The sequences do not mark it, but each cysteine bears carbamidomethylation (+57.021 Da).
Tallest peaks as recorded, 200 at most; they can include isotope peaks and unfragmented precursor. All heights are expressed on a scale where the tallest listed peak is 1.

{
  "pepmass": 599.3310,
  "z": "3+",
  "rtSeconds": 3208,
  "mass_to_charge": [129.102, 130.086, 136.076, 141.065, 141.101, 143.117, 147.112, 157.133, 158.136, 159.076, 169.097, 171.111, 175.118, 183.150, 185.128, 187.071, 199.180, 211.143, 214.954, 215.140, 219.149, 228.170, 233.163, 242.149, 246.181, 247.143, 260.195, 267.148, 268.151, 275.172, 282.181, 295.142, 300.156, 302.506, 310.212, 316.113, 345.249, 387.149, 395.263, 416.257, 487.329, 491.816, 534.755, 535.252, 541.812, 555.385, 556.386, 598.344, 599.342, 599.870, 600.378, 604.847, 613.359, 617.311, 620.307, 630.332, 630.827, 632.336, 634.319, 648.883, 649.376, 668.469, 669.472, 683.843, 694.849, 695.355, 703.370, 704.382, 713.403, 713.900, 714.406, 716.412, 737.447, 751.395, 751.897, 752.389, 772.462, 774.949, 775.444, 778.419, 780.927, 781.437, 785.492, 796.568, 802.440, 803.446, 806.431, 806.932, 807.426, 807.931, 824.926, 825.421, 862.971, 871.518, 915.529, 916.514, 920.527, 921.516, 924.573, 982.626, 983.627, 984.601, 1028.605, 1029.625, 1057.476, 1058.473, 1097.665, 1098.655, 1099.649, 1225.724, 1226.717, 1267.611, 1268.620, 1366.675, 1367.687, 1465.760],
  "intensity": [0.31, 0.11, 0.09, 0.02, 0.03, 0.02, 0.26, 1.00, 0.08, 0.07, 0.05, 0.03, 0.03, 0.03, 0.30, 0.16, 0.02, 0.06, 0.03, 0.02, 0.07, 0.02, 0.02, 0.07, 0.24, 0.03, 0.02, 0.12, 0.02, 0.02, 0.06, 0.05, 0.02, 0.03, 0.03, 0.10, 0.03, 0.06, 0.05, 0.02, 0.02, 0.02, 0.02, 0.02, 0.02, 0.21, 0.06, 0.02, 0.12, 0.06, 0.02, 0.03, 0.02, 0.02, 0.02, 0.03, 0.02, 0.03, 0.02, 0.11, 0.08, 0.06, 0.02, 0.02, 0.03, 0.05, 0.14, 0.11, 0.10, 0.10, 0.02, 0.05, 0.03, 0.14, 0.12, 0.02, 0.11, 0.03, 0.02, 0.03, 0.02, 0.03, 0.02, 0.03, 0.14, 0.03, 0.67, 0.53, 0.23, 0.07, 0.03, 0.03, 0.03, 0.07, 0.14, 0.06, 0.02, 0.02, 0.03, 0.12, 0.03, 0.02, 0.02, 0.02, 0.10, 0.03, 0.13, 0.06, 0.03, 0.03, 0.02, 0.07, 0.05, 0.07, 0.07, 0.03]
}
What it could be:
1. ALGEEAQDGEKLPLVVK, probability 0.99
Formula: C79H134N20O27
Monoisotopic mass: 1794.9727 Da
Precursor error: -0.9 ppm
Intensity explained: 60%
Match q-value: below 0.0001
Precursor neutral mass: 1794.971 Da
Order not shown by the fragments: Q7-D8, G9-E10, P13-L14
Peak assignments: {"129.10": "y1-H2O", "130.09": "y1-NH3", "143.12": "int LG-CO", "147.11": "y1", "157.13": "a2", "158.14": "a2 13C", "159.08": "int GE-CO", "171.11": "int LG", "183.15": "int LP-CO", "185.13": "b2", "187.07": "int GE", "211.14": "int LP", "228.17": "y2-H2O", "242.15": "b3", "246.18": "y2", "300.16": "int LGE", "310.21": "int PLV", "316.11": "int GEE", "345.25": "y3", "387.15": "int GEEA", "491.82": "y9^2", "555.39": "y5", "556.39": "y5 13C", "604.85": "y11-NH3^2", "613.36": "y11^2", "648.88": "y12^2", "668.47": "y6", "669.47": "y6 13C", "713.40": "y13^2", "713.90": "y13^2 13C", "714.41": "y13^2 13C2", "796.57": "y7", "806.43": "y15^2", "806.93": "y15^2 13C", "807.43": "y15^2 13C2", "807.93": "y15^2 13C3", "862.97": "y16^2", "982.63": "y9", "983.63": "y9 13C"}

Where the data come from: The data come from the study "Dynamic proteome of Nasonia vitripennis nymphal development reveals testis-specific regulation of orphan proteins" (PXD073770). This one is from Nasonia vitripennis. Protein digestion was performed with trypsin. Instrument = Q Exactive HF.